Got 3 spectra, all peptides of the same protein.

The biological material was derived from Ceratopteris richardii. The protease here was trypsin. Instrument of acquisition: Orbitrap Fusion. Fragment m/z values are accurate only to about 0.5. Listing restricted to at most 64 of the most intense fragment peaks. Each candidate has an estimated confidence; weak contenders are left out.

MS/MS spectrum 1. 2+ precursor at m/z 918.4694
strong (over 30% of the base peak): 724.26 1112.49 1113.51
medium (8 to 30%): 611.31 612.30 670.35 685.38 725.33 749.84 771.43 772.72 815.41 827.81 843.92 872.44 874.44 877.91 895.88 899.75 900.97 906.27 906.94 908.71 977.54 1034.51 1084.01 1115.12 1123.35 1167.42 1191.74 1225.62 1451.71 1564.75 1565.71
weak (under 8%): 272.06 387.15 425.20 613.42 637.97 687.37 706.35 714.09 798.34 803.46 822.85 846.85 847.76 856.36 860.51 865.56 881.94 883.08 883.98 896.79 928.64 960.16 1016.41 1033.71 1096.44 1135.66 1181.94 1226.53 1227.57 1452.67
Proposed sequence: (-17.03)-QLISGELPSGWDNALPR
Confidence: confident
Explained peaks: y2 = 272.06; y6 = 685.38; y10 = 1112.49; y11 = 1225.62; y14 2+ = 749.84; b4 = 425.20; b6 = 611.31; b7 = 724.26; b14 = 1451.71; b15 = 1564.75; b8-H2O = 803.46; b7 isotope = 725.33; y10 isotope = 1113.51; y11 isotope = 1226.53; b14 isotope = 1452.67; b15 isotope = 1565.71

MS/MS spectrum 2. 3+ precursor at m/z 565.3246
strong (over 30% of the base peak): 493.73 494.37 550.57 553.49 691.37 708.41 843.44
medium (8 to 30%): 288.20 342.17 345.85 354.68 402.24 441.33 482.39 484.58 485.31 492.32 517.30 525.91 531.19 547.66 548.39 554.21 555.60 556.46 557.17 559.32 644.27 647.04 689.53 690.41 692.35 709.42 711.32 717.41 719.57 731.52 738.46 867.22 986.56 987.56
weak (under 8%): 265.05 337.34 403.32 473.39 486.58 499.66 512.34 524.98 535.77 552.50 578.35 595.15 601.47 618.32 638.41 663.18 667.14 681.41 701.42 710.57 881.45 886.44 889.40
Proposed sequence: QKLPQLPGTSIEGVAR
Confidence: confident
Explained peaks: y4 = 402.24; y5 = 531.19; y6 = 644.27; y7 = 731.52; y9 = 889.40; y10 = 986.56; y10 2+ = 493.73; y11 2+ = 550.57; y13 2+ = 663.18; y14 2+ = 719.57; b5 = 595.15; b6 = 708.41; b6 2+ = 354.68; b9 2+ = 482.39; b10 2+ = 525.91; b12 2+ = 647.04; b5-NH3 = 578.35; b6-H2O = 690.41; b6-NH3 = 691.37; b9-H2O 2+ = 473.39; a3 = 342.17; prec-H2O 3+ = 559.32; b6-NH3 isotope = 692.35; b6 isotope = 709.42; y10 isotope = 987.56

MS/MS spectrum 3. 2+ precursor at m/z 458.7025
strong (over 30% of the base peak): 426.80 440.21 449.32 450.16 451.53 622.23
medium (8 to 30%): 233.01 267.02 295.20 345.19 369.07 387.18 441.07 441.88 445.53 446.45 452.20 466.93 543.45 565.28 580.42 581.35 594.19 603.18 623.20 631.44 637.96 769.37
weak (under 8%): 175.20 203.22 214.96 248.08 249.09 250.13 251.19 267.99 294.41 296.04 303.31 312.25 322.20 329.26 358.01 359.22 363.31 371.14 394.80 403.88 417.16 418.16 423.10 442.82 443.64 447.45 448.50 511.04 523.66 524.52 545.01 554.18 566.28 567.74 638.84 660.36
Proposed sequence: M(+15.99)FGDFQR
Confidence: confident
Explained peaks: y1 = 175.20; y4 = 565.28; y5 = 622.23; y6 = 769.37; b2 = 295.20; b4 = 466.93; a2 = 267.02; prec-H2O 2+ = 449.32; y5 isotope = 623.20

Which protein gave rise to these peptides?
transketolase (KP509_24G032100, A0A8T2RVS4).

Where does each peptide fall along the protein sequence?
QLISGELPSGWDNALPR (479-495), MFGDFQR (540-546), QKLPQLPGTSIEGVAR (671-686).

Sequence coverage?
Residues covered: 40; residues in the protein: 813; coverage: 5%.